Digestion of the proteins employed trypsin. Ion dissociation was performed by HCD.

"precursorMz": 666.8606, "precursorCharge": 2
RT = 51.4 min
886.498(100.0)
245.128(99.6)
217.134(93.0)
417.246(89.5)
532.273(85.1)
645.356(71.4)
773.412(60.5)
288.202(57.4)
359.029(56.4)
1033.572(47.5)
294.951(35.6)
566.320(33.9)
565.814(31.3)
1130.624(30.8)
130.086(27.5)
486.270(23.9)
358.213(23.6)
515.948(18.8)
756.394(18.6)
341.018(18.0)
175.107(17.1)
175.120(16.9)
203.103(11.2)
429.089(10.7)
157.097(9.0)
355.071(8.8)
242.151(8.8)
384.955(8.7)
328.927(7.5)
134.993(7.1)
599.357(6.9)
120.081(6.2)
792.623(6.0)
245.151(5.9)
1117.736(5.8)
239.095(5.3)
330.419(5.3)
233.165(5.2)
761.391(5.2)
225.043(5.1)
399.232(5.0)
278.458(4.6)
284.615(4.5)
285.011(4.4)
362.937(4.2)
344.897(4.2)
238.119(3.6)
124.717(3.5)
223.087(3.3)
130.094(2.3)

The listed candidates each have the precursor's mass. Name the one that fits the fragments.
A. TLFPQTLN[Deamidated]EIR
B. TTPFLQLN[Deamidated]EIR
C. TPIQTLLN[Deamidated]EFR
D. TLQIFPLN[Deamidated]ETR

B, which is TTPFLQLN[Deamidated]EIR. b and y ions matched in the spectrum: 6 for A, 11 for B, 1 for C and 1 for D.

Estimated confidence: 0.99
Ions assigned:
imm F: 120.081
a2: 175.107
y1: 175.120
b2: 203.103
int. PF-CO: 217.134
int. LQ: 242.151
int. PF: 245.128
y2: 288.202
int. PFL: 358.213
y3-H2O: 399.232
y3: 417.246
int. PFLQ: 486.270
y4: 532.273
y9^2+: 565.814
y9^2+ isotope: 566.320
int. PFLQL: 599.357
y5: 645.356
y6-NH3: 756.394
y6: 773.412
y7: 886.498
y8: 1033.572
y9: 1130.624